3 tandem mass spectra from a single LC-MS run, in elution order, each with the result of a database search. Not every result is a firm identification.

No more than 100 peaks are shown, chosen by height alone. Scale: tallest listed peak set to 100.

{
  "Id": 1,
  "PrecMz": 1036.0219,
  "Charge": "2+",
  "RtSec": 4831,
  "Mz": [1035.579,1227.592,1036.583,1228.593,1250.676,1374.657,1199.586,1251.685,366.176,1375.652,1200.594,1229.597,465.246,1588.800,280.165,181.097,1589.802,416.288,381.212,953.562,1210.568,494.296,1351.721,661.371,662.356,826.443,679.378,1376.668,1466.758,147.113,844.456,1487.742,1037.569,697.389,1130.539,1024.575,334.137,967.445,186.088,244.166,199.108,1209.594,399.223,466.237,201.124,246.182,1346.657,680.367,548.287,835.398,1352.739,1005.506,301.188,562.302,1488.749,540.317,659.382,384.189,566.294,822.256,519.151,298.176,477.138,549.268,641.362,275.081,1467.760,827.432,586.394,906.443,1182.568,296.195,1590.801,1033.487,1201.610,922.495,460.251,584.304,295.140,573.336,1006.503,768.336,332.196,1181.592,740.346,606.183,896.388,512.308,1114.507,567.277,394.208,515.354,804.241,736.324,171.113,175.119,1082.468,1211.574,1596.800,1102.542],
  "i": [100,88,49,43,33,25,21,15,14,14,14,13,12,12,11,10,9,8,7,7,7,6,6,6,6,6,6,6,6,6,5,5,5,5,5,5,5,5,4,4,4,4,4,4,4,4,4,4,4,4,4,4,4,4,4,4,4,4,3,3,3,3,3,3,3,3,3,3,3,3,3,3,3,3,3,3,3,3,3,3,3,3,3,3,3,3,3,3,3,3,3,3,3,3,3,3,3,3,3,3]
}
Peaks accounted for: 147.113: y1; 171.113: internal-PT-28; 181.097: internal-PT-18; 186.088: b2; 199.108: internal-PT; 201.124: internal-TV; 280.165: internal-PTV-18; 298.176: internal-PTV; 332.196: y3; 366.176: b4-18; 384.189: b4; 399.223: internal-PTVT; 460.251: y4; 465.246: b5-18; 466.237: b5-17; 512.308: internal-PTVTL; 566.294: b6-18; 567.277: b6-17; 573.336: y5; 584.304: b6; 659.382: internal-PTVTLF; 679.378: b7-18; 680.367: b7-17; 697.389: b7; 826.443: b8-18; 827.432: b8-17; 844.456: b8; 1033.487: y9; 1130.539: y10; 1209.594: y11-18; 1210.568: y11-17; 1211.574: y11-17+i; 1227.592: y11; 1228.593: y11+i; 1229.597: y11+2i; 1374.657: y12; 1375.652: y12+i; 1487.742: y13; 1488.749: y13+i; 1588.800: y14; 1589.802: y14+i; 1590.801: y14+2i
Best candidate: ANPTVTLFPPSS(+27.99)EELQANK - weak, 45%; else ANPTVTLFPPS(+27.99)SEELQANK - weak, 40%
Same sequence; the site is what is uncertain.

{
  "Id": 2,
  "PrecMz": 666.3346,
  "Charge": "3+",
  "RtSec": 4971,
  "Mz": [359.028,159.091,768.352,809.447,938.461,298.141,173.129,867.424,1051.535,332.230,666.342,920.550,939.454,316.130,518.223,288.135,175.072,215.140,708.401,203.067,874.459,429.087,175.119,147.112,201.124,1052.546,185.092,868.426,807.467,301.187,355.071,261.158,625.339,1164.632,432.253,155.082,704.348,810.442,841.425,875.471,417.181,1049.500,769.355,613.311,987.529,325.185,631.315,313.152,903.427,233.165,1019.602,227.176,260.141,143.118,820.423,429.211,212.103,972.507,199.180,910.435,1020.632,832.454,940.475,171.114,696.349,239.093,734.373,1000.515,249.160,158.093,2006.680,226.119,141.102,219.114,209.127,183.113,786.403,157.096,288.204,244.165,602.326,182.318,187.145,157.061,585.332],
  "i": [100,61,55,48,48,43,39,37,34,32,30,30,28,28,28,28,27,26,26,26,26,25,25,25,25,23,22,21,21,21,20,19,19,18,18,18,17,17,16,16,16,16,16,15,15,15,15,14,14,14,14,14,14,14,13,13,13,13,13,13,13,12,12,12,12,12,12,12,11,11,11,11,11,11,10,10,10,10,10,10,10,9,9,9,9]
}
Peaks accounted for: 147.112: y1; 159.091: immonium W; 175.072: a2; 203.067: b2; 298.141: b3-18; 332.230: y2; 429.211: internal-WEI; 518.223: internal-TTWE; 768.352: y6; 769.355: y6+i; 841.425: y14^2; 867.424: y7; 868.426: y7+i; 874.459: y8-64; 875.471: y8-64+i; 938.461: y8; 1051.535: y9; 1052.546: y9+i; 1164.632: y10
Best candidate: DSITTWEILAVSM(+15.99)SDK(+57.02)K - moderate, 70%

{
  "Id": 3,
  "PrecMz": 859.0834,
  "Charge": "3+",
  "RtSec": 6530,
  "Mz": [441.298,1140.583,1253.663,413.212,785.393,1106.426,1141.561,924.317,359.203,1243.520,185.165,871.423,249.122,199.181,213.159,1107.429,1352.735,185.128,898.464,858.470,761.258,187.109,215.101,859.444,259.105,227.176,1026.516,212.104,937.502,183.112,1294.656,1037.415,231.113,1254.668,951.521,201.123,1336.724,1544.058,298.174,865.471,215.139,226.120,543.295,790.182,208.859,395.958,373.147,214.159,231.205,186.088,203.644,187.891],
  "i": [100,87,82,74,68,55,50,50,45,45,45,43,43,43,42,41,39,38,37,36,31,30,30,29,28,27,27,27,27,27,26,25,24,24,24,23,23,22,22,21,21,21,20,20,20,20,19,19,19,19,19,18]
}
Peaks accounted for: 413.212: y3; 761.258: b6; 785.393: y6; 924.317: b7; 1037.415: b8; 1106.426: b9-18; 1107.429: b9-18+i; 1140.583: y9; 1253.663: y10; 1254.668: y10+i; 1352.735: y11
Best candidate: (+57.02)-MPC(+57.02)AEDYLSVVLNQLC(+57.02)VLHEK - very weak, 10%; else MPC(+57.02)AED(+57.02)YLSVVLNQLC(+57.02)VLHEK - very weak, 10%; else MPC(+57.02)AE(+57.02)DYLSVVLNQLC(+57.02)VLHEK - very weak, 10%; else M(+57.02)PC(+57.02)AEDYLSVVLNQLC(+57.02)VLHEK - very weak, 5%
Same sequence; the site is what is uncertain.

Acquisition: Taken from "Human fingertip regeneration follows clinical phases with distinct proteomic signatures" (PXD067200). The sample comes from Homo sapiens. Experimental condition: material: wound fluid; clinical group: fingertip amputation wound; treatment: silicone finger cap. The proteins underwent trypsin digestion. Which instrument? Q Exactive HF.